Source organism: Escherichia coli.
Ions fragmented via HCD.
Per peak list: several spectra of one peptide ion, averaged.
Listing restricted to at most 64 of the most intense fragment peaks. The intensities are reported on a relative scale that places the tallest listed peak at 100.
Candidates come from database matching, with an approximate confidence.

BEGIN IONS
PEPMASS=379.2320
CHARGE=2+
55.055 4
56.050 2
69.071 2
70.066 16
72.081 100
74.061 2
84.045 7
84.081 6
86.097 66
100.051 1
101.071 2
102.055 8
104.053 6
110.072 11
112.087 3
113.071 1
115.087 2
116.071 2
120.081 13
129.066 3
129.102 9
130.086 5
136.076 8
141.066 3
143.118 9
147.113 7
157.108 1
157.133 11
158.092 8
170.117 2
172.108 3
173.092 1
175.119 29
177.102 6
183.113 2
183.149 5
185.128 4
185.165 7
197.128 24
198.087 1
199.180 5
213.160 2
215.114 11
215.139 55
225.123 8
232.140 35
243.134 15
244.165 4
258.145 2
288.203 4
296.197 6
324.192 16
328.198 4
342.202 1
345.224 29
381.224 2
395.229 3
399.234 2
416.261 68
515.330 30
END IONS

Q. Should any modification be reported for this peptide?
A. No reportable modification.

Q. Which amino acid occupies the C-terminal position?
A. R = arginine.

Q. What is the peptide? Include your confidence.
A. {"ELVAIGR": "99%"}

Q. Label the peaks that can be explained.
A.
175.119 y1
232.140 y2
345.224 y3
416.261 y4
515.330 y5
243.134 b2
342.202 b3
157.108 y1-H2O
158.092 y1-NH3
215.114 y2-NH3
328.198 y3-NH3
399.234 y4-NH3
225.123 b2-H2O
324.192 b3-H2O
395.229 b4-H2O
102.055 a1
215.139 a2
157.133 internal AI-CO
185.128 internal AI
185.165 internal LV-CO
213.160 internal LV
72.081 imm(V)
84.045 imm(E-H2O)
86.097 imm(L/I)
112.087 imm(R-NH3)